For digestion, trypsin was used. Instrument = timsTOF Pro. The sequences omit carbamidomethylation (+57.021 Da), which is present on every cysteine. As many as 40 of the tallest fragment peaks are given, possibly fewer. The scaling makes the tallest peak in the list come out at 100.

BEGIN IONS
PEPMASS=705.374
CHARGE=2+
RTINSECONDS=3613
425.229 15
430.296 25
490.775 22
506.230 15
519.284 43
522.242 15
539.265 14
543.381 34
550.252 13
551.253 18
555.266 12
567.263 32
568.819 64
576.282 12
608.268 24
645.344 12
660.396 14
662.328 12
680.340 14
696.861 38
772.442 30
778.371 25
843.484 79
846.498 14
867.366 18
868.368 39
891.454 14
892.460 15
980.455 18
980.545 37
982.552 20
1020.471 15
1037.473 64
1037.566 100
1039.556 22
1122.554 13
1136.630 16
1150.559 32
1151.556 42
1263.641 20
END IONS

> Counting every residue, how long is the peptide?
13 residues in total.

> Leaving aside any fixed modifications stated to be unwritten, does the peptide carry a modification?
No reportable modification.

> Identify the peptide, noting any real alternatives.
- SWVGHANDIGLLK, very high, 99%

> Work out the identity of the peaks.
430.296 (y4); 543.381 (y5); 772.442 (y7); 843.484 (y8); 980.545 (y9); 490.775 (y9^2+); 1037.566 (y10); 519.284 (y10^2+); 1136.630 (y11); 568.819 (y11^2+); 567.263 (b5); 867.366 (b8); 980.455 (b9); 1037.473 (b10); 1150.559 (b11); 1263.641 (b12); 539.265 (a5); 1122.554 (a11); 696.861 (prec-NH3^2+); 1151.556 (b11 isotope)

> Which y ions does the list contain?
y4, y5, y7, y8, y9, y10 and y11.

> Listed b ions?
b5, b8, b9, b10, b11 and b12.

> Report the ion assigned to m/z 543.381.
At m/z 543.381: y5, corresponding to the last 5 residues (IGLLK), charge 1+.

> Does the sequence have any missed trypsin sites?
It has none.